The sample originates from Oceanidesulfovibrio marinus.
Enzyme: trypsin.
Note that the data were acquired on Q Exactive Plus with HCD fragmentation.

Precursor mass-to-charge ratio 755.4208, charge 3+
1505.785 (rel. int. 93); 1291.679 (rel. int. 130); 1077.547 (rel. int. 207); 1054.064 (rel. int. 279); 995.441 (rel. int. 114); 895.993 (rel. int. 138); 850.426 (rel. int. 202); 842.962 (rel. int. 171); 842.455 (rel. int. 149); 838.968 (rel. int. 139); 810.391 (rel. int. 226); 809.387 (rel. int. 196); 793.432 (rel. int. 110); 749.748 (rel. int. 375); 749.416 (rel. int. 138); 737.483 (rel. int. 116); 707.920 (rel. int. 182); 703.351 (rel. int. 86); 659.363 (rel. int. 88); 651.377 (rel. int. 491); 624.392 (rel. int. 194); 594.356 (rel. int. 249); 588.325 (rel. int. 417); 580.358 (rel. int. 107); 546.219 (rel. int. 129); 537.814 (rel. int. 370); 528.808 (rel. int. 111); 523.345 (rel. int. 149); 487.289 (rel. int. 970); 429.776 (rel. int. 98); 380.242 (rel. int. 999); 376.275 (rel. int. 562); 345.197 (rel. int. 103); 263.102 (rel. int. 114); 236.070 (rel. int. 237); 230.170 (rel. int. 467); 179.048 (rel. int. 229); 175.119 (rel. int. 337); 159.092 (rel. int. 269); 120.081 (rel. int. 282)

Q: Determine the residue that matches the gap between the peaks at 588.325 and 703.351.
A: For a gap of 115.026, the match is asparagine (N) with deamidation, with residue mass 115.027.

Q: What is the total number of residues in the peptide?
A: Peptide length = 15 residues.

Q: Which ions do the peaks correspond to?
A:
y1	175.119
y4	588.325
y5	703.351
y6	850.426
y8	1077.547
y10	1291.679
y12	1505.785
b3 2+	380.242
b4 2+	429.776
b5 2+	487.289
b6 2+	537.814
b7 2+	594.356
b8 2+	651.377
b9 2+	707.920
b11 2+	838.968
b12 2+	895.993
b6-H2O 2+	528.808
precursor-H2O 3+	749.416
precursor-NH3 3+	749.748
internal-FN(+0.98)	263.102
imm(F)	120.081
imm(W)	159.092
cleaved tag	230.170

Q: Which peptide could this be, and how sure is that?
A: (+229.16)-K(+229.16)GDVDTLNIFN(+0.98)NWIR
ID confidence: 99%